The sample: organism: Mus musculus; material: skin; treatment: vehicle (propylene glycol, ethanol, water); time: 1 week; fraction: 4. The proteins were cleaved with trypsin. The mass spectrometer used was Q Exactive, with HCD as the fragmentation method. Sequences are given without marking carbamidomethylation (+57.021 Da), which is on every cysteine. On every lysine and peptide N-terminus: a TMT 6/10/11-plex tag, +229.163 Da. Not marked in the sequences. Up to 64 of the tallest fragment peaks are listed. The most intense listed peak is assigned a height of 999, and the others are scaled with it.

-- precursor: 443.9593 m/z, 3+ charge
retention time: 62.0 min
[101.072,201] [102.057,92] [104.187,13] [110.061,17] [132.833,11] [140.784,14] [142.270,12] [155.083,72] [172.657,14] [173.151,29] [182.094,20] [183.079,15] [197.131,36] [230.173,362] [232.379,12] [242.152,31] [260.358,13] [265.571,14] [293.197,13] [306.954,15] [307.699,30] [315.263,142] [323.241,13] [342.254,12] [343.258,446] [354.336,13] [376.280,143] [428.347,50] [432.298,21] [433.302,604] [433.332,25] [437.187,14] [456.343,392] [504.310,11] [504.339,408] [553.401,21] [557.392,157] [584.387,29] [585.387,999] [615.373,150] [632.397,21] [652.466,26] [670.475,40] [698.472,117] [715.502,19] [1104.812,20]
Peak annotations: y1 +K 376.280, y2 +G 433.302, y3 +A 504.339, y4 +Q 632.397, b1 +L 343.258, b2 +L 456.343, b3 +E 585.387, b4 +L 698.472, y4-NH3 615.373, a1 315.263, a2 428.347, a3 557.392, a4 670.475, internal LQ 242.152, immonium Q 101.072, immonium E 102.057, intact tag 230.173
Match: LLELQAGK
Estimated probability: 0.99
Modifications: only the fixed ones | Formula: C55[13C]8H110N12[15N]2O16 | Precursor error: +9.6 ppm | Bonds covered: 7 of 7 | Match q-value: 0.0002 | Residues whose order the peaks leave open: none